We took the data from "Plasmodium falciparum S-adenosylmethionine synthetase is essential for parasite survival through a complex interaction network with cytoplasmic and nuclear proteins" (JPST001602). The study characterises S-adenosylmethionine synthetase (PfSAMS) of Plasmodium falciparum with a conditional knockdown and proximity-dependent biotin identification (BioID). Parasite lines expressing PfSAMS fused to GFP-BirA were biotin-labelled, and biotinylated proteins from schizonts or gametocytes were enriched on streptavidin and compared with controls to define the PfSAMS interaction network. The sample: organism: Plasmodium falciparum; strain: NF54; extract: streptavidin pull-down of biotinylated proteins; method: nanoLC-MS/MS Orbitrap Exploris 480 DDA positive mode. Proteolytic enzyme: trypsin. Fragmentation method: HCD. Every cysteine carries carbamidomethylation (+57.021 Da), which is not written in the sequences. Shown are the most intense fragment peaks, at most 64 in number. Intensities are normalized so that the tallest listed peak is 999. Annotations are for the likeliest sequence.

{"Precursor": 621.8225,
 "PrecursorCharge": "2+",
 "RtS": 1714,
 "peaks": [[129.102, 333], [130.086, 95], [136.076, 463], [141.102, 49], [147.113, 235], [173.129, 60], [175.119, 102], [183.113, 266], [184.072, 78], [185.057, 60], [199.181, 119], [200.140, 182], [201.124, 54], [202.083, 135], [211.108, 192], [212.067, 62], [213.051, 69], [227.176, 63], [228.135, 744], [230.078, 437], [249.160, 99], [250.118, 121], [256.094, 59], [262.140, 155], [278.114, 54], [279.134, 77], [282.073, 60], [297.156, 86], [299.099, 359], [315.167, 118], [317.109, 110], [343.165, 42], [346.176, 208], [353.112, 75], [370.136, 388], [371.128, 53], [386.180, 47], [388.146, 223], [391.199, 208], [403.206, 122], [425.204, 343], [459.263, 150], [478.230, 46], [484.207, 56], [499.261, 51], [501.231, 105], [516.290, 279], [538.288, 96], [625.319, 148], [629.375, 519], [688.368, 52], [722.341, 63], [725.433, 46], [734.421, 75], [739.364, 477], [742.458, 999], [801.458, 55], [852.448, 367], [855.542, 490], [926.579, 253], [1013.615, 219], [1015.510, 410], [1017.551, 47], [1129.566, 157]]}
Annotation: 147.113 = y1 | 262.140 = y2 | 425.204 = y3 | 538.288 = y4 | 625.319 = y5 | 739.364 = y6 | 852.448 = y7 | 1015.510 = y8 | 228.135 = b2 | 391.199 = b3 | 129.102 = y1-H2O | 130.086 = y1-NH3 | 722.341 = y6-NH3 | 211.108 = b2-NH3 | 200.140 = a2 | 297.156 = LNS-H2O internal | 315.167 = LNS internal | 478.230 = YLNS internal | 136.076 = imm Y
Best candidate: LNYLNSIYDK
How sure: 99%
PTMs: none
Chemical formula: C57H87N13O18
Matched intensity: 40%
Bonds covered: 8 of 9
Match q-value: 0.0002
Further peaks fit a co-eluting peptide: NDSAIIILNNR/2 at m/z 621.84, with 175.119 = y1 | 230.078 = b2 | 317.109 = b3 | 388.146 = b4 | 403.206 = y3 | 501.231 = b5 | 516.290 = y4 | 629.375 = y5 | 742.458 = y6 | 855.542 = y7 | 926.579 = y8 | 1013.615 = y9